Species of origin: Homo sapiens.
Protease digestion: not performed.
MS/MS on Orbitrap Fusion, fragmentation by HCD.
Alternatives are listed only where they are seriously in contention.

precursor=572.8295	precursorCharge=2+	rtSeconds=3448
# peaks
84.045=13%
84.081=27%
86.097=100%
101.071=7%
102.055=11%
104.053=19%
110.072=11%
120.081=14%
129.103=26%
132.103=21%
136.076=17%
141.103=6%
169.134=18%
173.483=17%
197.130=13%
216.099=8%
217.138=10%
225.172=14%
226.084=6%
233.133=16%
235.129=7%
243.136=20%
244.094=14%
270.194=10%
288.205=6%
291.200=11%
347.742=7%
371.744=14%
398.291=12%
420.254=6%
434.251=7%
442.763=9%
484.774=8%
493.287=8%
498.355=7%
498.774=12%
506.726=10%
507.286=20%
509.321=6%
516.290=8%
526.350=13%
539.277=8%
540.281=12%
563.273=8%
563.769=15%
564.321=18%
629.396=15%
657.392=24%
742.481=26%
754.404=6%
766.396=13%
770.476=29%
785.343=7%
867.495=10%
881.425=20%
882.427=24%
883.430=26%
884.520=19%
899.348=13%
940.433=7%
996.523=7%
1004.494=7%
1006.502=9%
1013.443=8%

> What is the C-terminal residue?
Leucine or isoleucine (L/I).

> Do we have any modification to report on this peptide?
No, there is none to report.

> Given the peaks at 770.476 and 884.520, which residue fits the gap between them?
A gap of 114.044 fits asparagine (N), residue mass 114.043.

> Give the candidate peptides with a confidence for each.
{"RLKQMLNEL": 0.99}

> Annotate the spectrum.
{"86.097": "Imm-L/I", "770.476": "b6", "84.081": "Imm-K-NH3", "742.481": "a6", "657.392": "b5", "132.103": "y1", "243.136": "y2-H2O", "507.286": "b8^2", "884.520": "b7", "104.053": "Imm-M", "564.321": "precursor-NH3^2", "629.396": "a5", "84.045": "Imm-E-H2O", "526.350": "b4", "498.774": "b8-NH3^2", "398.291": "b3", "102.055": "Imm-E", "270.194": "b2", "867.495": "b7-NH3", "442.763": "b7^2", "498.355": "a4", "434.251": "b7-NH3^2", "101.071": "Imm-Q", "509.321": "b4-NH3"}

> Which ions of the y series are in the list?
y1.